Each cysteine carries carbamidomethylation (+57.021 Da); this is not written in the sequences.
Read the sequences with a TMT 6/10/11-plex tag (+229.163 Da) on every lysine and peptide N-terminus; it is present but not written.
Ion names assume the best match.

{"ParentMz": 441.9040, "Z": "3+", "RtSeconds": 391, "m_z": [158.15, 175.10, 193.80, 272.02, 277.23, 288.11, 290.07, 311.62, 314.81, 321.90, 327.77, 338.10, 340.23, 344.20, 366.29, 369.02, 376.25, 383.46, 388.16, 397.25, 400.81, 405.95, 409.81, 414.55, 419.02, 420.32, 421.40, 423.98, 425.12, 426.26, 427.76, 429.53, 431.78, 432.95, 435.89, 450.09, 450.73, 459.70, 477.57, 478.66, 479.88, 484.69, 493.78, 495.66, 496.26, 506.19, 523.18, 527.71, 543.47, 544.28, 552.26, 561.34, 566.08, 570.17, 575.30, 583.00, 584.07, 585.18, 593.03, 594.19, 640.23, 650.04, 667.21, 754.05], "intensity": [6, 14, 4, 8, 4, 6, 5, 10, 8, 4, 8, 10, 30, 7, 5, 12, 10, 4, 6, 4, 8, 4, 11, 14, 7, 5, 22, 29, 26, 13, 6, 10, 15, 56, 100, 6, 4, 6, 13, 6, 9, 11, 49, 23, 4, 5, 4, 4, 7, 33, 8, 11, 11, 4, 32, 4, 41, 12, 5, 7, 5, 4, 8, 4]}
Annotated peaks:
ion	m/z
y1+	175.10
y2+	338.10
y4+	496.26
y6+	667.21
y8++	421.40
b3+	570.17
b6++	414.55
b8++	493.78
b9++	575.30
b3-H2O+	552.26
b8-H2O++	484.69
precursor-H2O+++	435.89
Candidates:
1. RPSSGNASYR (secure, 99%)
Mods: only the fixed ones
Explained intensity: 33%
Bonds covered: 6 of 9
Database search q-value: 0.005
Measured neutral mass: 1322.690 Da

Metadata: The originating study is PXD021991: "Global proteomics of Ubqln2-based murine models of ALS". Organisms in this study: Homo sapiens and Mus musculus. Sample conditions: material: hippocampus; tmt channels: Ubqln2 knockout and wild type littermates mixed; method: TMT10-plex SPS-MS3, Orbitrap Fusion; fraction: 10. Proteolysis: trypsin. Fragmentation | CID. Low-resolution MS/MS; allow 0.5 m/z on fragment masses.